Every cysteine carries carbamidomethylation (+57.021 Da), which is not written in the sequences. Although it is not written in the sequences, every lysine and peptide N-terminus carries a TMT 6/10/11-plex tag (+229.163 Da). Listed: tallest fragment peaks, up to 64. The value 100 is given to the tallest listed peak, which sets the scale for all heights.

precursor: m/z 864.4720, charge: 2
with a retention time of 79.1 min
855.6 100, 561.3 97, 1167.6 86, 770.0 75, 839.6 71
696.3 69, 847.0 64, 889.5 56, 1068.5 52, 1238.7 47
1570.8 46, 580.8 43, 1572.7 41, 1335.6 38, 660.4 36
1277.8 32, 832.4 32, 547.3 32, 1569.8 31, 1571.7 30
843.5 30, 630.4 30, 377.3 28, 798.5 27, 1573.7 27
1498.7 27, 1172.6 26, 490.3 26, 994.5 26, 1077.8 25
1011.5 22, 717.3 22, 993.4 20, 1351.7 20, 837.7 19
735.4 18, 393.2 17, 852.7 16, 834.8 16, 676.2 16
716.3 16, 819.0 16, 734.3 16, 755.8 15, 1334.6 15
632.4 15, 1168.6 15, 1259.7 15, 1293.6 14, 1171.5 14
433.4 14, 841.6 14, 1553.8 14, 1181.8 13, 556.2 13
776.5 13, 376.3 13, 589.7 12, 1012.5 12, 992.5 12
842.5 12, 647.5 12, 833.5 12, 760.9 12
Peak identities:
- y1 +K, 376.3
- y2 +G, 433.4
- y4 +GA, 561.3
- y6 +YD, 839.6
- y8 +GD, 1011.5
- y9 +G, 1068.5
- y11 +GI, 1238.7
- y12 +I, 1351.7
- b1 +F, 377.3
- b2 +I, 490.3
- b3 +G, 547.3
- b4 +I, 660.4
- b5 +G, 717.3
- b7 +GD, 889.5
- b9 +YD, 1167.6
- y8-H2O, 993.4
- y8-NH3, 994.5
- b12-H2O, 1334.6
- a4, 632.4
- precursor-H2O²⁺, 855.6
- y8+i, 1012.5
- b9+i, 1168.6
Interpretation: FIGIGGDYDGAGK
Confidence: very high
Mods: only the fixed ones
Mass error: -0.1 ppm
Intensity explained: 44%
Cleavages seen: 9 of 12
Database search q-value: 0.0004
From protein: Dipeptidase 2 (DPEP2, Q9H4A9)
Location: 345-357
Species: Homo sapiens
Measured neutral mass: 1726.929 Da
Stretches of unproven order: G6-D7, Y8-D9, G10-A11

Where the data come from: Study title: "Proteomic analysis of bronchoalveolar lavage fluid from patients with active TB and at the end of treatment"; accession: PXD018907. The origin of the sample is Homo sapiens. The sample: material: bronchoalveolar lavage fluid supernatant; mixed groups: active TB pretreatment and end of treatment in one TMT set; extract: albumin and IgG depleted, C18 StageTip fractionated peptides; fraction: fraction 6. Digestion was done with trypsin. The spectra come from Orbitrap Fusion Lumos, and fragmentation was by CID. The fragment scans are low resolution (about ±0.5 m/z).